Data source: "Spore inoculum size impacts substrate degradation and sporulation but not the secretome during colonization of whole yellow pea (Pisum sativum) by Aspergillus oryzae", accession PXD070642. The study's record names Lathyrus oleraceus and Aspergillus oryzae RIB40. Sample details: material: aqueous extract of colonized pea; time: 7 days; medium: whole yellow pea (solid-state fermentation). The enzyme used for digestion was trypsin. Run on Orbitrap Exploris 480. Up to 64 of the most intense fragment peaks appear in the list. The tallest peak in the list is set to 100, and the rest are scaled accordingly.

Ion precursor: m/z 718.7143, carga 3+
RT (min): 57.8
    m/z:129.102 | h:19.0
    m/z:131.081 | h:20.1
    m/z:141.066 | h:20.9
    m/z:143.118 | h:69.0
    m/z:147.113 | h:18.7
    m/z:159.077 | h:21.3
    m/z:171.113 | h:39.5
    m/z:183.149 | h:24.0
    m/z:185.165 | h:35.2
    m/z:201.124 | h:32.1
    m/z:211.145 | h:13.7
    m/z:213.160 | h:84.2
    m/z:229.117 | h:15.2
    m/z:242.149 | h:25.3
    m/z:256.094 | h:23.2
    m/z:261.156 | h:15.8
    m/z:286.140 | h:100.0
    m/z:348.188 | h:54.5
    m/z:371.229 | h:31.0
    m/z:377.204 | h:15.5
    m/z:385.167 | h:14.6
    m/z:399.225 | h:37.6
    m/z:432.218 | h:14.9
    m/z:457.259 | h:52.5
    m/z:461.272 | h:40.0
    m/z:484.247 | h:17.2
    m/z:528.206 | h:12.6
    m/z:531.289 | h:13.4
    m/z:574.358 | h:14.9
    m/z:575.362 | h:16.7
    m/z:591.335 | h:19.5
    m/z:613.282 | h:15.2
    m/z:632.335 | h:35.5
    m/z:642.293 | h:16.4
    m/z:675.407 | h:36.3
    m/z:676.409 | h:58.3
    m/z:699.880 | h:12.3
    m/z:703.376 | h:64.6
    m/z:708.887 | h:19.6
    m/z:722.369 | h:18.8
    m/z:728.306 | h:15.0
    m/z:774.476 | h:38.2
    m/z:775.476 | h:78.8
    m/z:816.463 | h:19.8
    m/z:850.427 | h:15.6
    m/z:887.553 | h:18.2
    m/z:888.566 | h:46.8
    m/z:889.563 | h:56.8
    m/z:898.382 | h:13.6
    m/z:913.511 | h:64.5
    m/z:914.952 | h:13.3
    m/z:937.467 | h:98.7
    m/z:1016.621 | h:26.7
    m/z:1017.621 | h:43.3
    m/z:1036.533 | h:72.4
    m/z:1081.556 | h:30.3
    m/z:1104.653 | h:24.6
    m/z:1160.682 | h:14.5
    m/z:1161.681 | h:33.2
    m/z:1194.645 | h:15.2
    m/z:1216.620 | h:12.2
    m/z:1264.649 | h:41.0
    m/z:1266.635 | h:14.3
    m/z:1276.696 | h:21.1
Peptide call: VLIPASEVEN(+0.98)STPLATVNNGK (0.95)
Molecular formula: C93H156N24O34
Cleavages seen: 10 of 20
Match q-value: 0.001
Precursor neutral mass: 2153.121 Da
Residues the ladder does not order: V1-L2, P4-E9, N10-T12, N18-G20
Marked peaks: y1 at 147.113 | y4 at 432.218 | y5 at 531.289 | y6 at 632.335 | y7 at 703.376 | y8 at 816.463 | y9 at 913.511 | y9^2+ at 457.259 | y12 at 1216.620 | y18^2+ at 914.952 | b2 at 213.160 | y1-H2O at 129.102 | a2 at 185.165 | internal STP at 286.140 | internal STPL at 399.225 | internal PASEVE at 613.282